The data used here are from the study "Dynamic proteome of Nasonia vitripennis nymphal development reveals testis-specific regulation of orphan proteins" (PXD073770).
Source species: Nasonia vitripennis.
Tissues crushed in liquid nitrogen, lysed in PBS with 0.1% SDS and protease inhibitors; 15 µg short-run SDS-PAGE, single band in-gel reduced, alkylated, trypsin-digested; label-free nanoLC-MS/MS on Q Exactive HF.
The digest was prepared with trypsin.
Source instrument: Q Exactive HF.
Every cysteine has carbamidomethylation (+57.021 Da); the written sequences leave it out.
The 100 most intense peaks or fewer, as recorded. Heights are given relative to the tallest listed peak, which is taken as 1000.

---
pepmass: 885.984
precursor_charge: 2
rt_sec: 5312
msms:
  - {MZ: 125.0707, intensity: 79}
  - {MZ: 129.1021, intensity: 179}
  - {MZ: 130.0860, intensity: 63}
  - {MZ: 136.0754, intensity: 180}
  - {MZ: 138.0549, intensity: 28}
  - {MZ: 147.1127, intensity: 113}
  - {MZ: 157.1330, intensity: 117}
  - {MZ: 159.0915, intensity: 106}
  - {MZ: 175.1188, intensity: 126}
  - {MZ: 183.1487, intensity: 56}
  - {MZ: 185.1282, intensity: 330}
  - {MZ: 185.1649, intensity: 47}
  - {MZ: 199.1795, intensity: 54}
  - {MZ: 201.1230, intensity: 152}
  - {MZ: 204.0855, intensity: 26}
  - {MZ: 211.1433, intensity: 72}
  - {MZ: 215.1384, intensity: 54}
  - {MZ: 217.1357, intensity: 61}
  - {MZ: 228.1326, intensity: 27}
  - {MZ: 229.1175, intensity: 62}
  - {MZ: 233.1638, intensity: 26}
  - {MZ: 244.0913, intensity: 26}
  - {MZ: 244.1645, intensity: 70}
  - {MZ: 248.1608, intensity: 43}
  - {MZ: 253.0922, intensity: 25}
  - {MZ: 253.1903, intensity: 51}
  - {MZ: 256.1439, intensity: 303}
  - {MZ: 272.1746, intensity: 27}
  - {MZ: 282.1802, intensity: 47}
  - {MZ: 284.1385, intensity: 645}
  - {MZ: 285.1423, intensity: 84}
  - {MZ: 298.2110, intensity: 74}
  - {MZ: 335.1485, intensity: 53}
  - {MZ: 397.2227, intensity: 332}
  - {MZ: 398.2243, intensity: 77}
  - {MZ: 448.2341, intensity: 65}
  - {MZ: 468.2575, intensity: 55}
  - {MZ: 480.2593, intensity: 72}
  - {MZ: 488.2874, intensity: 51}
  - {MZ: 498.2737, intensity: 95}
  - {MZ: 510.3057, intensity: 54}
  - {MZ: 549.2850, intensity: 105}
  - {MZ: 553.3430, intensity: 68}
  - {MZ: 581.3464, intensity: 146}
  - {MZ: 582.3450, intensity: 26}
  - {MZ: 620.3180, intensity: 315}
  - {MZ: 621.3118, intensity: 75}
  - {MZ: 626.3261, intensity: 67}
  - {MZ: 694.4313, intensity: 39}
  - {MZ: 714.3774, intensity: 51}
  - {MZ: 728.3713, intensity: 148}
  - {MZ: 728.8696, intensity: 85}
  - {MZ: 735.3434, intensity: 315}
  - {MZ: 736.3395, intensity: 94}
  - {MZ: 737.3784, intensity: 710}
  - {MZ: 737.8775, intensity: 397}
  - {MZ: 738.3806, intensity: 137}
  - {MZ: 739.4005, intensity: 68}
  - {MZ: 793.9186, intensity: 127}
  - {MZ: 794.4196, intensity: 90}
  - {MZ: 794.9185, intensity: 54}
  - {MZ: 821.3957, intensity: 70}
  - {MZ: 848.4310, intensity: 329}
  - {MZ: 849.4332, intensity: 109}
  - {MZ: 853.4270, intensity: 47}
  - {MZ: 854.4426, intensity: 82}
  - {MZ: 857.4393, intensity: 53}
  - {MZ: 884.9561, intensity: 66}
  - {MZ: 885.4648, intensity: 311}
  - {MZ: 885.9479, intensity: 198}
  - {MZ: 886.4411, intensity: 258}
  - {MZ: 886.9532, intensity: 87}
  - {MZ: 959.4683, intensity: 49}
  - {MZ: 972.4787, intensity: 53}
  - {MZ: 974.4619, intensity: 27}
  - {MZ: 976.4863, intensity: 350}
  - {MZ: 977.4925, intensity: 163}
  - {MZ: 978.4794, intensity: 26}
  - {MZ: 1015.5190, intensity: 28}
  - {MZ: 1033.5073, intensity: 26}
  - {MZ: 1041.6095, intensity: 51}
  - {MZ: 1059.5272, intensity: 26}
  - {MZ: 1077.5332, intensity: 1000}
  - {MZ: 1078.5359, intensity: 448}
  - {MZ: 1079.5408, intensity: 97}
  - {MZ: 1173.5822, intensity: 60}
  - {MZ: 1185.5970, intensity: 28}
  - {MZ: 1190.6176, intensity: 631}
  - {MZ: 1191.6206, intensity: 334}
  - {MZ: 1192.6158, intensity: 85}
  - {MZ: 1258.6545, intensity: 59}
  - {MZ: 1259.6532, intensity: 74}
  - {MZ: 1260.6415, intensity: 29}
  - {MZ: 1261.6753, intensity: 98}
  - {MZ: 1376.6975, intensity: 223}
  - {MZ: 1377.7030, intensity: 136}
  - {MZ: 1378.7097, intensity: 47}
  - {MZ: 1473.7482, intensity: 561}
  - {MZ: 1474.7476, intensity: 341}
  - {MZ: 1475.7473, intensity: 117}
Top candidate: LALPWLTQLDATLCR [0.99]
Mods: only the fixed ones
Calculated mass: 1769.9498 Da
Backbone bonds with an ion: 13 of 14
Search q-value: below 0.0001
Source protein: Dynein axonemal assembly factor 1 homolog (100117790, A0A7M7H1I1)
Protein's organism: Nasonia vitripennis
Order taken from the database: L1-A2
Fragment ions: 157.1330 -> a2 | 159.0915 -> immonium W | 175.1188 -> y1 | 183.1487 -> internal-LP-CO | 185.1282 -> b2 | 201.1230 -> internal-LD-CO | 211.1433 -> internal-LP | 215.1384 -> internal-LT | 229.1175 -> internal-LD | 256.1439 -> internal-PW-CO | 282.1802 -> internal-ALP | 284.1385 -> internal-PW | 285.1423 -> internal-PW isotope | 298.2110 -> b3 | 335.1485 -> y2 | 397.2227 -> internal-LPW | 398.2243 -> internal-LPW isotope | 448.2341 -> y3 | 468.2575 -> internal-ALPW | 498.2737 -> internal-PWLT | 510.3057 -> internal-LPWL | 549.2850 -> y4 | 581.3464 -> b5 | 582.3450 -> b5 isotope | 620.3180 -> y5 | 626.3261 -> internal-PWLTQ | 694.4313 -> b6 | 728.3713 -> y12-H2O++ | 728.8696 -> y12-H2O++ isotope | 735.3434 -> y6 | 737.3784 -> y12++ | 737.8775 -> y12++ isotope | 738.3806 -> y12++ 2nd isotope | 793.9186 -> y13++ | 794.4196 -> y13++ isotope | 794.9185 -> y13++ 2nd isotope | 848.4310 -> y7 | 849.4332 -> y7 isotope | 959.4683 -> y8-NH3 | 976.4863 -> y8 | 977.4925 -> y8 isotope | 1059.5272 -> y9-H2O | 1077.5332 -> y9 | 1078.5359 -> y9 isotope | 1079.5408 -> y9 2nd isotope | 1173.5822 -> y10-NH3 | 1190.6176 -> y10 | 1191.6206 -> y10 isotope | 1192.6158 -> y10 2nd isotope | 1376.6975 -> y11 | 1377.7030 -> y11 isotope | 1378.7097 -> y11 2nd isotope | 1473.7482 -> y12 | 1474.7476 -> y12 isotope | 1475.7473 -> y12 2nd isotope